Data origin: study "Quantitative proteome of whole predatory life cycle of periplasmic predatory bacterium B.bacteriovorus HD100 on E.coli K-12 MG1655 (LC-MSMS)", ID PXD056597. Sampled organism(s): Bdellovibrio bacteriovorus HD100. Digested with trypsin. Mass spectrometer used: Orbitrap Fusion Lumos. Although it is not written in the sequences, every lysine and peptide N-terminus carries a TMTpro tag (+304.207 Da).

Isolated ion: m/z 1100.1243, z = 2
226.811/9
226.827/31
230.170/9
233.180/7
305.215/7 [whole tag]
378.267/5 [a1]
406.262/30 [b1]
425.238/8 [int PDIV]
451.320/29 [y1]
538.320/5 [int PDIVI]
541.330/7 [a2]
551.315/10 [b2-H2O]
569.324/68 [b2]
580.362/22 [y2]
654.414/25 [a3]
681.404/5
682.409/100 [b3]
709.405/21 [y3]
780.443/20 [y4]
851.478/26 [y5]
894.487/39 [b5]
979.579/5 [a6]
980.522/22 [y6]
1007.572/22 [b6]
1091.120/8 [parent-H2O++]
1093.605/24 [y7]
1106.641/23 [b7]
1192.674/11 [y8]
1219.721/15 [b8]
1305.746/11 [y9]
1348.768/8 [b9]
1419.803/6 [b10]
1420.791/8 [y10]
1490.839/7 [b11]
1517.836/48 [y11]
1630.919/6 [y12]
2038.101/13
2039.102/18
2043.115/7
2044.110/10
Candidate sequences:
* TYLPDIVIEAAEEK	99%
PTMs: only the fixed ones
Cleavages seen: 13 of 13
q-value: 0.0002
Neutral mass: 2198.234 Da